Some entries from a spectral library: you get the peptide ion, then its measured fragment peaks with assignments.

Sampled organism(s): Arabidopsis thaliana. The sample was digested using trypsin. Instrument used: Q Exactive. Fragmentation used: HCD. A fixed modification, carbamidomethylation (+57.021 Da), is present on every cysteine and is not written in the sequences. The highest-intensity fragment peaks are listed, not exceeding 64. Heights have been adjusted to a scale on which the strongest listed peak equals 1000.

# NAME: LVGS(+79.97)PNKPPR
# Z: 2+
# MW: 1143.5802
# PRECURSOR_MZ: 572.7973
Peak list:
* [129.102, 64]
* [136.075, 44]
* [175.119, 53] [y1]
* [185.165, 165] [a2]
* [213.160, 56] [b2]
* [226.118, 13]
* [226.236, 26]
* [226.252, 193]
* [234.176, 14]
* [272.172, 19] [y2]
* [339.202, 44] [b4-H3PO4]
* [340.199, 22] [internal-PNK]
* [354.711, 40] [y6 2+]
* [369.225, 231] [y3]
* [389.222, 36] [y7-H3PO4 2+]
* [409.220, 22]
* [417.733, 297] [y8-H3PO4 2+]
* [418.202, 16]
* [449.261, 16]
* [452.589, 19]
* [460.821, 14]
* [466.242, 27]
* [466.722, 74] [y8 2+]
* [467.267, 59] [y9-H3PO4 2+]
* [472.258, 29]
* [480.262, 13]
* [481.264, 58]
* [485.251, 17]
* [485.582, 13]
* [497.321, 14] [y4]
* [506.247, 21]
* [506.292, 29]
* [506.580, 16]
* [506.917, 21]
* [512.587, 21]
* [512.916, 12]
* [515.297, 33]
* [516.256, 70] [y9 2+]
* [517.907, 15]
* [523.809, 1000] [p-H3PO4 2+]
* [532.814, 60]
* [539.240, 37]
* [539.572, 66]
* [543.774, 12]
* [544.528, 14]
* [548.281, 47]
* [548.524, 33]
* [555.279, 23]
* [564.291, 18]
* [565.892, 17]
* [576.271, 16]
* [581.268, 22]
* [611.361, 13] [y5]
* [626.347, 17]
* [633.793, 19]
* [644.971, 13]
* [678.393, 36] [b7-H3PO4]
* [701.308, 14]
* [708.415, 113] [y6]
* [776.371, 59] [b7]
* [834.459, 154] [y8-H3PO4]
* [932.434, 58] [y8]
* [961.524, 17]
* [1145.196, 17]
Estimated confidence: 99%

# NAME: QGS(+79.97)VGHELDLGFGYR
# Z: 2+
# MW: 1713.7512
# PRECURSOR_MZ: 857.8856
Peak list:
* [175.119, 24] [y1]
* [190.053, 12]
* [217.082, 20]
* [226.245, 58]
* [238.119, 22]
* [286.104, 32]
* [288.203, 11]
* [329.146, 30]
* [357.141, 83]
* [454.194, 22]
* [542.227, 10]
* [583.287, 37]
* [599.295, 12] [y5]
* [607.812, 13]
* [622.808, 25]
* [631.814, 1000]
* [667.330, 14]
* [701.843, 75]
* [712.380, 21] [y6]
* [716.354, 24] [y13-H3PO4 2+]
* [721.399, 47]
* [760.402, 12]
* [769.318, 13]
* [791.380, 16]
* [794.986, 11]
* [799.890, 76]
* [800.384, 177]
* [808.895, 57] [p-H3PO4 2+]
* [809.880, 189]
* [827.411, 13] [y7]
* [840.365, 10]
* [848.878, 64] [p-H2O 2+]
* [849.372, 199] [p-NH3 2+]
* [850.445, 47]
* [898.360, 12]
* [940.488, 19] [y8]
* [981.483, 37]
* [1068.515, 31]
* [1069.540, 15] [y9]
* [1165.567, 159]
* [1262.620, 219]
* [1263.607, 14] [y11]
* [1333.662, 13]
Estimated confidence: 99%

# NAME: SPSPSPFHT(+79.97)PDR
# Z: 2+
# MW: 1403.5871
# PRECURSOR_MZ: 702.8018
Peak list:
* [152.057, 386]
* [157.097, 207] [a2]
* [175.119, 639] [y1]
* [185.092, 304] [b2]
* [213.087, 196]
* [226.251, 194]
* [254.113, 96] [b3-H2O]
* [272.124, 111] [b3]
* [288.203, 330]
* [305.125, 119]
* [312.050, 134]
* [330.060, 186]
* [387.199, 325] [y3]
* [387.271, 215]
* [397.118, 266]
* [415.128, 110]
* [475.200, 139] [y7 2+]
* [515.329, 119]
* [518.254, 172] [y9-H3PO4 2+]
* [537.256, 86]
* [544.153, 214]
* [561.770, 197] [y10-H3PO4 2+]
* [567.241, 259] [y9 2+]
* [569.256, 118]
* [581.288, 228]
* [589.769, 126]
* [595.189, 85]
* [601.174, 93]
* [602.362, 331]
* [604.277, 110]
* [610.756, 293] [y10 2+]
* [613.285, 593]
* [624.275, 100]
* [627.514, 137]
* [627.849, 131]
* [636.276, 161]
* [637.211, 164]
* [637.544, 102]
* [644.808, 159]
* [645.283, 812]
* [653.812, 1000] [p-H3PO4 2+]
* [669.872, 132]
* [670.200, 205]
* [670.537, 99]
* [681.441, 102]
* [689.395, 224]
* [693.796, 165] [p-H2O 2+]
* [694.814, 129]
* [746.415, 786]
* [765.326, 187]
* [851.417, 125] [y7-H3PO4]
* [864.395, 111]
* [893.450, 246]
* [920.428, 169] [b9-H3PO4]
* [949.392, 119] [y7]
* [965.442, 147]
* [1002.368, 172]
* [1035.502, 184] [y9-H3PO4]
* [1115.454, 88] [b10]
* [1122.534, 93] [y10-H3PO4]
* [1123.518, 160]
* [1133.479, 146] [y9]
* [1194.552, 139]
* [1309.577, 105]
Estimated confidence: 99%